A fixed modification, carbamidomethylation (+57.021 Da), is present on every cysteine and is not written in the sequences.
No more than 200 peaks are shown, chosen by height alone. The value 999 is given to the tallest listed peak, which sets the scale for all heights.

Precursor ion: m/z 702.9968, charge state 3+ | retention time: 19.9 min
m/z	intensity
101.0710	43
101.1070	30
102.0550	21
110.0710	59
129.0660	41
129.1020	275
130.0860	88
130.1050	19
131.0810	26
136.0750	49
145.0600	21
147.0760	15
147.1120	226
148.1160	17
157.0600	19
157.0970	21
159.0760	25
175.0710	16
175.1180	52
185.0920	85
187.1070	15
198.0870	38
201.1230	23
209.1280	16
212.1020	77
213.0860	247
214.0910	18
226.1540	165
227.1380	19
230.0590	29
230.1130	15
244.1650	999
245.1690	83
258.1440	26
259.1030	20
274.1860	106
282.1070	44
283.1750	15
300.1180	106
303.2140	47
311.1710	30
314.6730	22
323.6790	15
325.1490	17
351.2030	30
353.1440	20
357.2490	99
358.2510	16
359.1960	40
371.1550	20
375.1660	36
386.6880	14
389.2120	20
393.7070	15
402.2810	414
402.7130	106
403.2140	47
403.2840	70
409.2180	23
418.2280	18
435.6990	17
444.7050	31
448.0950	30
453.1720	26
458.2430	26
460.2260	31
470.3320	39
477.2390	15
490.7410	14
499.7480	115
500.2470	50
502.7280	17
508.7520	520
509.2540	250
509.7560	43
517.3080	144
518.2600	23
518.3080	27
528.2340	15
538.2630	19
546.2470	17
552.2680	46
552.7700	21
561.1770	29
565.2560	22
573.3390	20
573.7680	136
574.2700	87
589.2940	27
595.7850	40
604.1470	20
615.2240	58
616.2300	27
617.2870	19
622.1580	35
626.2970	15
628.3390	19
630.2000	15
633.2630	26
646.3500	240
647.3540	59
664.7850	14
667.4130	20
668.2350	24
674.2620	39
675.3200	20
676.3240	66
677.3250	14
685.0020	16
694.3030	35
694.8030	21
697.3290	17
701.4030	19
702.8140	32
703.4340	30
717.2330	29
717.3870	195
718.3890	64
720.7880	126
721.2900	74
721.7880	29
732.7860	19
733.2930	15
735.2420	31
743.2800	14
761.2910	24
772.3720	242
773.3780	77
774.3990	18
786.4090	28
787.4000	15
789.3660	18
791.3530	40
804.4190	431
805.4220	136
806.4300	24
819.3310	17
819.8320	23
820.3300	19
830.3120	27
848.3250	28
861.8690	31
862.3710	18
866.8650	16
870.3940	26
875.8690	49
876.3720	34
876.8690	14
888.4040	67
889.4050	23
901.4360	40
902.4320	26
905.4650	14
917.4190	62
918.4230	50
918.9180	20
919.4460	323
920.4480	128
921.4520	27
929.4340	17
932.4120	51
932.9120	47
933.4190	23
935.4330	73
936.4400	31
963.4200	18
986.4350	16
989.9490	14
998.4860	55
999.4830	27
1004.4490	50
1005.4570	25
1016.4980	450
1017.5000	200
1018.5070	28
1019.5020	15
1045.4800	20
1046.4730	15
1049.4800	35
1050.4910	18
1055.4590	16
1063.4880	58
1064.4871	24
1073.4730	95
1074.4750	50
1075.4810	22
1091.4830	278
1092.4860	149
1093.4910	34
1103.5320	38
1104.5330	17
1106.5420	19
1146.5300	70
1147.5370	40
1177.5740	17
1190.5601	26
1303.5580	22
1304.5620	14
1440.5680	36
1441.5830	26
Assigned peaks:
* 101.07 = immonium Q
* 102.06 = immonium E
* 159.08 = a2
* 175.12 = y1
* 460.23 = y7^2
* 499.75 = y8-H2O^2
* 500.25 = y8-H2O^2+i
* 502.73 = b10^2
* 508.75 = y8^2
* 509.25 = y8^2+i
* 509.76 = y8^2+2i
* 546.25 = b11^2
* 552.27 = y9^2
* 552.77 = y9^2+i
* 595.79 = y10^2
* 697.33 = parent-NH3^3
* 901.44 = y7-H2O
* 902.43 = y7-H2O+i
* 917.42 = b9
* 918.42 = b9+i
* 919.45 = y7
* 920.45 = y7+i
* 921.45 = y7+2i
* 998.49 = y8-H2O
* 999.48 = y8-H2O+i
* 1004.45 = b10
* 1005.46 = b10+i
* 1016.50 = y8
* 1017.50 = y8+i
* 1018.51 = y8+2i
* 1019.50 = y8+3i
* 1073.47 = b11-H2O
* 1074.48 = b11-H2O+i
* 1075.48 = b11-H2O+2i
* 1091.48 = b11
* 1092.49 = b11+i
* 1093.49 = b11+2i
* 1103.53 = y9
* 1104.53 = y9+i
* 1190.56 = y10
Candidate peptides:
  GESELDAKSSSPQEATEWR (likely, 75%)
  none of these (long shot, 25%)

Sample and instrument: The digest was prepared with trypsin. The data come from Q Exactive HF-X.